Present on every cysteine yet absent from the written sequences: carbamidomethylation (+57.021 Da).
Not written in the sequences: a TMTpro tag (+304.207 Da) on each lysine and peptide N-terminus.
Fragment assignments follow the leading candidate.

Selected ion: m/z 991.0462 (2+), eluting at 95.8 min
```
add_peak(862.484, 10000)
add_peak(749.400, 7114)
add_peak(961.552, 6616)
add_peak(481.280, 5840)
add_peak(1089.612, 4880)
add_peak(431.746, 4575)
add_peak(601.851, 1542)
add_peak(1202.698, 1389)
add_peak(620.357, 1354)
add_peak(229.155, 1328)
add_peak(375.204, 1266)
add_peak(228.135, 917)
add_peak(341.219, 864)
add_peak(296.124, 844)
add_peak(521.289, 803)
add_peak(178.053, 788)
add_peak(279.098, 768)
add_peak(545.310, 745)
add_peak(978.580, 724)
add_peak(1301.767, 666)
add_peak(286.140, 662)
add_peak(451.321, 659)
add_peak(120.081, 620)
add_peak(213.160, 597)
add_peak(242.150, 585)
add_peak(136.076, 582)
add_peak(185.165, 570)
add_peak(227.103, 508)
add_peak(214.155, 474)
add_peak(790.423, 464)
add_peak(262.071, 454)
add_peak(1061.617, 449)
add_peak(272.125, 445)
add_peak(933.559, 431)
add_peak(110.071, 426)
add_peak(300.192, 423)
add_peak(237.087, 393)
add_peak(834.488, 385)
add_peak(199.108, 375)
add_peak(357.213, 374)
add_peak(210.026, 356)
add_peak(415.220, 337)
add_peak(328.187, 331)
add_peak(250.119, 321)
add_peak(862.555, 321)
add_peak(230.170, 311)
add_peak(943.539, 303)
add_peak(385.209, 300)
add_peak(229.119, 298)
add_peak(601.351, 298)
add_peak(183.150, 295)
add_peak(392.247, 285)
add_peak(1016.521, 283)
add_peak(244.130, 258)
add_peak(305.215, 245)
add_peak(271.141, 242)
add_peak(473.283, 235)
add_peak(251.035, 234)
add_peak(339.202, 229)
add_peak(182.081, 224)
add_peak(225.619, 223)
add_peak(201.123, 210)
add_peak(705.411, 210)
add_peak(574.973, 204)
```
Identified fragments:
862.48	b5
749.40	b4
961.55	b6
1089.61	b7
1202.70	b8
620.36	b3
228.14	int VQ
341.22	int LVQ
296.12	y2
521.29	b2
279.10	y2-17
1301.77	b9
286.14	int IDG
213.16	int LV
242.15	int QI
136.08	Y immonium
185.17	int LV-28
214.16	int QI-28
1061.62	a7
272.13	int DGV
933.56	a6
834.49	a5
328.19	int VID
943.54	b6-18
385.21	int VIDG
229.12	int EV
392.25	b1
305.22	whole tag
271.14	int GVN
182.08	y1
201.12	int EV-28
Sequence: SEVELVQIVIDGVNY
Estimated confidence: 0.98
PTMs: only the fixed ones; Formula: C83[13C]7H146N18[15N]2O29; Calculated mass: 1980.0740 Da; Matched intensity: 63%; Measured neutral mass: 1980.078 Da

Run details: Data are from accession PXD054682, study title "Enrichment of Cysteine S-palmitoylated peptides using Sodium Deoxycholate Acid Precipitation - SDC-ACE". Species listed for the study: Acyrthosiphon pisum and Mus musculus. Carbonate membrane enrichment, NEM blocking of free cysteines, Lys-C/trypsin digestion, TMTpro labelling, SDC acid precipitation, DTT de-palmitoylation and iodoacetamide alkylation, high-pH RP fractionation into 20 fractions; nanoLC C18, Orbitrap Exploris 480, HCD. Recorded for this sample: material: tissue membrane protein fraction (pooled TMT mix of six tissues); tmt channels: kidney, heart, brain, liver, brown adipose tissue, white adipose tissue (2 replicates each), tissue mixture; extract: SDC-ACE enriched de-palmitoylated peptides; method: TMTpro labelling, high pH RP fractionation, Orbitrap Exploris 480, HCD; fraction: high pH fraction 04. Enzyme: trypsin. Fragmentation used: HCD.